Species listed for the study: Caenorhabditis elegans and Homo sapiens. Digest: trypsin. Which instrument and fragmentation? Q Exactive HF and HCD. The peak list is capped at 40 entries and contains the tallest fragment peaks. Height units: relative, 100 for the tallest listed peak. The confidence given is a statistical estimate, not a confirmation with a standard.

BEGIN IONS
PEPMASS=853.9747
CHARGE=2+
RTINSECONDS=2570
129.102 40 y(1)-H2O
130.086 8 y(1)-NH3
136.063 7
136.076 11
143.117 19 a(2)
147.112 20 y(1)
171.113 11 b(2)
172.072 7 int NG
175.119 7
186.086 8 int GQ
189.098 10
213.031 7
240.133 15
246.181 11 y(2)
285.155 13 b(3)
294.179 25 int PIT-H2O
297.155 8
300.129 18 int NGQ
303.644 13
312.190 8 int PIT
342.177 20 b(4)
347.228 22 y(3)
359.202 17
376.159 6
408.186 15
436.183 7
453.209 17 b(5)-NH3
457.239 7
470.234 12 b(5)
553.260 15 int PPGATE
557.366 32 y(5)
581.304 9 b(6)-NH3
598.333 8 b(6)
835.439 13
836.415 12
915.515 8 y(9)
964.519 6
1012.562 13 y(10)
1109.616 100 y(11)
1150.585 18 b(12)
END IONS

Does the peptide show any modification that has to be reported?
Negative.

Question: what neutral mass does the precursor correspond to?
Neutral mass: 1705.935 Da; formula: (m/z − 1.00728) × 2.

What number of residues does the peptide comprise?
Length: 17 residues.

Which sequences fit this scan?
GLNGQKPPGATEPITVK - 0.99

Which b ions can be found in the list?
b2, b3, b4, b5, b6 and b12.

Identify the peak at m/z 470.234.
At m/z 470.234 the ion is b(5), which denotes the first 5 residues (GLNGQ), charge 1+.

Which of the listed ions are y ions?
y1, y2, y3, y5, y9, y10 and y11.

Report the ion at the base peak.
The signal at m/z 1109.616 corresponds to y(11), namely the last 11 residues (PPGATEPITVK), charge 1+.